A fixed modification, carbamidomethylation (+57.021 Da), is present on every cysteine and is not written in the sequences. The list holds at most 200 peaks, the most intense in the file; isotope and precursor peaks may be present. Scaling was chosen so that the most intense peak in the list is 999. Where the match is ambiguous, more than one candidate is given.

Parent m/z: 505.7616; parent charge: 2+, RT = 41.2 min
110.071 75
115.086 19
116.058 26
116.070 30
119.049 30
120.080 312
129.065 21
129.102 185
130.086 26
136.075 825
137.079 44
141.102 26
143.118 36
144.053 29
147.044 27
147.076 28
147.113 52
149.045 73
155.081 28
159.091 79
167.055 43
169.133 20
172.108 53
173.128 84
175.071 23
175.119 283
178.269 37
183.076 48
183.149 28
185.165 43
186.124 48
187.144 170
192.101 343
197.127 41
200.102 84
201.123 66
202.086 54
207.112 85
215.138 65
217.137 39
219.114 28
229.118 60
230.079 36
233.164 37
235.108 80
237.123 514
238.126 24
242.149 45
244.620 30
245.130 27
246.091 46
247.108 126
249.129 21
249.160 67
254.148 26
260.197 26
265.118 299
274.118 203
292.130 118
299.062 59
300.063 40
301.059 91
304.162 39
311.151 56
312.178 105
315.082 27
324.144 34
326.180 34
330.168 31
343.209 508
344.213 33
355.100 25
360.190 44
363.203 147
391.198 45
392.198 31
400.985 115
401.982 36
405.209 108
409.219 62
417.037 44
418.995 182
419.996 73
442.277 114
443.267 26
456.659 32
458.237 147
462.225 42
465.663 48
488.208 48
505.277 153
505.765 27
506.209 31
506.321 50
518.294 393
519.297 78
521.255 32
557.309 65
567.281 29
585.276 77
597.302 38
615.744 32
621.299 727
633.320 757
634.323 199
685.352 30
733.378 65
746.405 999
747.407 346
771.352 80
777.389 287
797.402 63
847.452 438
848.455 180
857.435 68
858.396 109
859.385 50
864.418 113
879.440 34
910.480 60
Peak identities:
* 136.08 = immonium Y
* 137.08 = immonium Y iso1
* 175.12 = y1
* 187.14 = internal-TI-CO
* 197.13 = internal-TI-H2O
* 201.12 = internal-ID-CO
* 215.14 = internal-TI
* 229.12 = internal-ID
* 237.12 = a2
* 238.13 = a2 iso1
* 247.11 = b2-H2O
* 265.12 = b2
* 304.16 = y2
* 330.17 = internal-TID
* 360.19 = b3-H2O
* 405.21 = y3
* 505.77 = precursor(2+)
* 518.29 = y4
* 519.30 = y4 iso1
* 633.32 = y5
* 634.32 = y5 iso1
* 746.41 = y6
* 747.41 = y6 iso1
* 847.45 = y7
* 848.46 = y7 iso1
Proposed peptide: YTIDLTER
How sure: firm
Mods: none
Elemental formula: C44H71N11O16
Precursor mass error: +0.6 ppm
Backbone bonds with an ion: 7 of 7
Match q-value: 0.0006
Stretches of unproven order: none

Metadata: The proteins had been digested by trypsin. MS/MS on LTQ Orbitrap, fragmentation by HCD.